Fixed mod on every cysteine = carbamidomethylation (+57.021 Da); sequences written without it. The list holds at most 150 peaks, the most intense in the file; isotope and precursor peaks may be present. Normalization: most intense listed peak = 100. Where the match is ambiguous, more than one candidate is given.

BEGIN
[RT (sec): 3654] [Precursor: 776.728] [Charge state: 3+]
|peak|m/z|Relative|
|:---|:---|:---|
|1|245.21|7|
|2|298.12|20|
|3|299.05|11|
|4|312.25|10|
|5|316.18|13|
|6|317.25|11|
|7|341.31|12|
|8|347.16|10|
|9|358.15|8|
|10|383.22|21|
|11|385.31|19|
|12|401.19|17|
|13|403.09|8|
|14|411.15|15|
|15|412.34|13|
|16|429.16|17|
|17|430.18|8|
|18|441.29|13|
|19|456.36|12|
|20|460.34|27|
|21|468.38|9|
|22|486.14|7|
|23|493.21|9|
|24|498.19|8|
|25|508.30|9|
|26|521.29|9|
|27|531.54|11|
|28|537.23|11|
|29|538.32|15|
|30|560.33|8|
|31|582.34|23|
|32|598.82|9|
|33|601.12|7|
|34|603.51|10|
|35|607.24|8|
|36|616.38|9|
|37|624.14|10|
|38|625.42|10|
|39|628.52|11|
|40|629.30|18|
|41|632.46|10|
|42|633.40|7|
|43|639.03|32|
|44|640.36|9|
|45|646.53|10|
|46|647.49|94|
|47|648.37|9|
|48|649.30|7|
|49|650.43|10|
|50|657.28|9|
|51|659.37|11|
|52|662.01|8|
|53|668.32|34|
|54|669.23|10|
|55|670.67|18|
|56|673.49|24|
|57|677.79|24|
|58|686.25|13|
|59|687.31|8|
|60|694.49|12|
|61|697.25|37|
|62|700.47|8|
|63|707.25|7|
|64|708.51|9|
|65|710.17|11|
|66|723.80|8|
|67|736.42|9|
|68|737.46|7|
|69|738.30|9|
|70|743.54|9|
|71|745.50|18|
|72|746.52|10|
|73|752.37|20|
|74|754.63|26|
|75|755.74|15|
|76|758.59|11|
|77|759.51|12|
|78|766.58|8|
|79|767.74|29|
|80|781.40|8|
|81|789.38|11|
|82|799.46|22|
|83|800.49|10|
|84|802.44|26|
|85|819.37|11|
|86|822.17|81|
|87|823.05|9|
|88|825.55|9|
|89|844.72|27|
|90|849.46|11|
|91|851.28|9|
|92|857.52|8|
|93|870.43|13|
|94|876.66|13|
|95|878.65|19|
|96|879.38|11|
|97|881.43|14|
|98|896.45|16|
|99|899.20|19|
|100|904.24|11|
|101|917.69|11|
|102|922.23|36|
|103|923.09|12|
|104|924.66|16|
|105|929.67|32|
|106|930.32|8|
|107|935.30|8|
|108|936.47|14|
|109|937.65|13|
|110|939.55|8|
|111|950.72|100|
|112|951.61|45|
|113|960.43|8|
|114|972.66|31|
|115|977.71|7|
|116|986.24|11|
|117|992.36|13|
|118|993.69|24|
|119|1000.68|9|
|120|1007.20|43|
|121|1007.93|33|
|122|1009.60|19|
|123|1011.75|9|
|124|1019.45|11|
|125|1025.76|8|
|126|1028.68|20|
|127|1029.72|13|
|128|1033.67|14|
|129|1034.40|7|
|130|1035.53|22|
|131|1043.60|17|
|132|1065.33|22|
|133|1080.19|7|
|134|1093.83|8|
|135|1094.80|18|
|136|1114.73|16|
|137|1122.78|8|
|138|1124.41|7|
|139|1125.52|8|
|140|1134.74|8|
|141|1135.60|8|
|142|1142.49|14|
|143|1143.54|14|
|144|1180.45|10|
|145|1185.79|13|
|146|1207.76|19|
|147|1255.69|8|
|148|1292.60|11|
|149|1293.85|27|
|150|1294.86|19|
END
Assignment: AN[Deamidated]EIGSISYVPANHELMVNLR
Probability: 85%
Mods: deamidation on N2; Matched intensity: 27%; Backbone bonds with an ion: 12 of 20; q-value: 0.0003; Precursor neutral mass: 2327.162 Da; Stretches of unproven order: A1-E3, S8-Y9, H14-E15, M17-R21
Annotation:
y5 632.46
y6 745.50
y9 1125.52
y10 2+ 598.82
y11 2+ 647.49
y12 2+ 697.25
y14 2+ 822.17
y15 2+ 878.65
y16 2+ 922.23
y17 2+ 950.72
y18 2+ 1007.20
b3 316.18
b4 429.16
b5 486.14
b7 686.25
b9 936.47
b10 1035.53
b13 2+ 659.37
y7-NH3 857.52
b3-H2O 298.12
b7-H2O 668.32
b7-H2O isotope 669.23
y6 isotope 746.52

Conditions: Species: Cutibacterium granulosum DSM 20700. Protease used: trypsin. Note that the data were acquired on Orbitrap Fusion Lumos with CID fragmentation. Expect fragment mass errors of up to 0.5 m/z.